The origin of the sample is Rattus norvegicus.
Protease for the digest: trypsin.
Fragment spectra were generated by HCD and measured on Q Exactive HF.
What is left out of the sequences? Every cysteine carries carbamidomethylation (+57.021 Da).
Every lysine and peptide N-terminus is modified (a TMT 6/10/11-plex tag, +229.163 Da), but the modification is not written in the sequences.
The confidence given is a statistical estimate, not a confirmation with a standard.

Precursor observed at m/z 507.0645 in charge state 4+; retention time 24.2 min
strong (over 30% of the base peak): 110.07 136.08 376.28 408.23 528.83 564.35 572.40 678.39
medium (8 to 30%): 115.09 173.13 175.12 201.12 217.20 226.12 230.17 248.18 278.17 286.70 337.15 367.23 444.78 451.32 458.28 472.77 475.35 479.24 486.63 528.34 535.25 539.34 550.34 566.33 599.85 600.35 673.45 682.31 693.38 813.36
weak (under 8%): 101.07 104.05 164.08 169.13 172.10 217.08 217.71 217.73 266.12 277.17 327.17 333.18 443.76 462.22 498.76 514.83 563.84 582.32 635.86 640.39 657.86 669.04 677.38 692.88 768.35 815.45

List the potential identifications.
TKAEPAAPQTPVK
Confidence: 0.99
Lower-ranked matches: none

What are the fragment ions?
101.07 imm. Q | 230.17 intact tag | 286.70 y_3++ | 327.17 internal PQT | 376.28 y_1+ | 444.78 b_4++ | 475.35 y_2+ | 528.83 b_6++ | 564.35 b_7++ | 572.40 y_3+ | 673.45 y_4+

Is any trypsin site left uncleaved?
1, on the C-terminal side of K2.

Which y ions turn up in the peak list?
y1, y2, y3 and y4.

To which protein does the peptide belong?
Myosin light chain 6B like 1 (Myl6bl1, D3ZHA7), residues 33 to 45.